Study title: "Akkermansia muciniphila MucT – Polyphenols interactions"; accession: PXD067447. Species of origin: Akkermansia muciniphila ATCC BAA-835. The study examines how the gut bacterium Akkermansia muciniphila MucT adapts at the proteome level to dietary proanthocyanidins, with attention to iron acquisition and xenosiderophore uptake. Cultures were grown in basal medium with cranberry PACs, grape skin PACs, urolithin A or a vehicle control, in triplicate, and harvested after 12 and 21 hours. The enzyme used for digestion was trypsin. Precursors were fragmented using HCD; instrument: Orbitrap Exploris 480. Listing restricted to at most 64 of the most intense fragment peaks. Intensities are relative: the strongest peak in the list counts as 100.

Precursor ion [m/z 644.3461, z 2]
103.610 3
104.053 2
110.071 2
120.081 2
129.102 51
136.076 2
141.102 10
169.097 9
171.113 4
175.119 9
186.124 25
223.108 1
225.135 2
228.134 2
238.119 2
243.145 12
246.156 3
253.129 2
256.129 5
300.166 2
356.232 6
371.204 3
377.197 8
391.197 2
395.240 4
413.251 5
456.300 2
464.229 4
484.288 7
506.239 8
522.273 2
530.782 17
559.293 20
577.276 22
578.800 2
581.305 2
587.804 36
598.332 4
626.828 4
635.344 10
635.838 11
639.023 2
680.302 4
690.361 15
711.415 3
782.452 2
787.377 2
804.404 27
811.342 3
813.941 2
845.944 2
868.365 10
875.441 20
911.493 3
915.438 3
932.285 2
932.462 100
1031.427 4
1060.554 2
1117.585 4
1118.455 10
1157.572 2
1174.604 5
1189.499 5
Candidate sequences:
* LGGKGANLAEMAR (confidence 0.99)
Mods: none
Mass error: +0.9 ppm
Bonds covered: 12 of 12
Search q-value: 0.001
Termini: one end was not made by the enzyme
Residues whose order the peaks leave open: none
What each peak is:
y9	932.462
y12^2	587.804
y7	804.404
internal-GK	186.124
y5	577.276
y11^2	559.293
y8	875.441
y10^2	530.782
y6	690.361
internal-GGK	243.145
prec-NH3^2	635.838
prec-H2O^2	635.344
y1	175.119
y3	377.197
y4	506.239
b6	484.288
b4	356.232
b5	413.251
y12	1174.604
b7	598.332
b2	171.113
y11	1117.585
b5-H2O	395.240
b8	711.415
y2	246.156
b10	911.493
y9-NH3	915.438
internal-KGAN	371.204
b3	228.134
y12-H2O^2	578.800
y10	1060.554
y12-NH3	1157.572
y7-NH3	787.377
b7-NH3	581.305
Imm-M	104.053
b9	782.452
y10-NH3^2	522.273
internal-GGKG	300.166